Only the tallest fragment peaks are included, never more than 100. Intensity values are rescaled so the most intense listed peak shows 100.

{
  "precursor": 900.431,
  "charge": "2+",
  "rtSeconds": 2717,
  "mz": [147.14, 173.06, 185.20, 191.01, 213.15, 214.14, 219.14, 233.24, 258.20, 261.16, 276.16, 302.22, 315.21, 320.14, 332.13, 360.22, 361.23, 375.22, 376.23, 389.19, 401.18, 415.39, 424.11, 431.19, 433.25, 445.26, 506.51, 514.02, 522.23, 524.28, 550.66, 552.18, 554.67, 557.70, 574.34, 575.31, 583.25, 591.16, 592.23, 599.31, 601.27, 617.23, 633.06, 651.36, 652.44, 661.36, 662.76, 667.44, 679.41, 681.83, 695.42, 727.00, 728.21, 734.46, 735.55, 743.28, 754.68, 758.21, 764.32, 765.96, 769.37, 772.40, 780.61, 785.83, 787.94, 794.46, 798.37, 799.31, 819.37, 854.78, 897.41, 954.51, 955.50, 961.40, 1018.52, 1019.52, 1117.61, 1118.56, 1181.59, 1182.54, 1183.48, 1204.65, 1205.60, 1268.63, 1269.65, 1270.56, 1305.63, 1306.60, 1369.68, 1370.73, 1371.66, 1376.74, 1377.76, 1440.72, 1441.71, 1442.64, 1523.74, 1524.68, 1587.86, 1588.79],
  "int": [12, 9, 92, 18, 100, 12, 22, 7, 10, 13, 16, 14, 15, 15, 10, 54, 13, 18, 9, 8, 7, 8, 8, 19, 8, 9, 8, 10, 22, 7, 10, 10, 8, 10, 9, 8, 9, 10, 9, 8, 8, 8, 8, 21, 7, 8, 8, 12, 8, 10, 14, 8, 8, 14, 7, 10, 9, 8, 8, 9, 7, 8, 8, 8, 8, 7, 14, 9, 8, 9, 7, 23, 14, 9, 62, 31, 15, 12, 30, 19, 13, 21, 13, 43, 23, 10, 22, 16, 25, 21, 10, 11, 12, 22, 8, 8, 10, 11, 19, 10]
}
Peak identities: [(147.14, "y1"), (276.16, "y2"), (375.22, "y3"), (522.23, "y4"), (651.36, "y5"), (798.37, "y6"), (961.40, "y7"), (1018.52, "y8"), (1181.59, "y9"), (1268.63, "y10"), (1369.68, "y11"), (1440.72, "y12"), (1587.86, "y13"), (794.46, "y13 2+"), (213.15, "b2"), (360.22, "b3"), (431.19, "b4"), (1524.68, "b13"), (258.20, "y2-H2O"), (601.27, "b6-H2O"), (764.32, "b7-H2O"), (185.20, "a2"), (361.23, "b3 M+1"), (652.44, "y5 M+1"), (799.31, "y6 M+1"), (1019.52, "y8 M+1"), (1182.54, "y9 M+1"), (1269.65, "y10 M+1"), (1370.73, "y11 M+1"), (1441.71, "y12 M+1"), (1588.79, "y13 M+1")]
Hits:
1. VIFATSYGYM(ox)EFVEK (99%)
Mods: oxidation on M10
Molecular formula: C85H122N16O25S
Monoisotopic mass: 1798.8488 Da
Explained intensity: 51%
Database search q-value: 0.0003
Source protein: Basic membrane lipoprotein (Ccel_1406, B8I1G2)
Location: 117-131

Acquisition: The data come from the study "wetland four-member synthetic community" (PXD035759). The protease used was trypsin. The measurements used LTQ Orbitrap Elite as the mass spectrometer and HCD for fragmentation. MS2 resolution: low (0.5 m/z tolerance).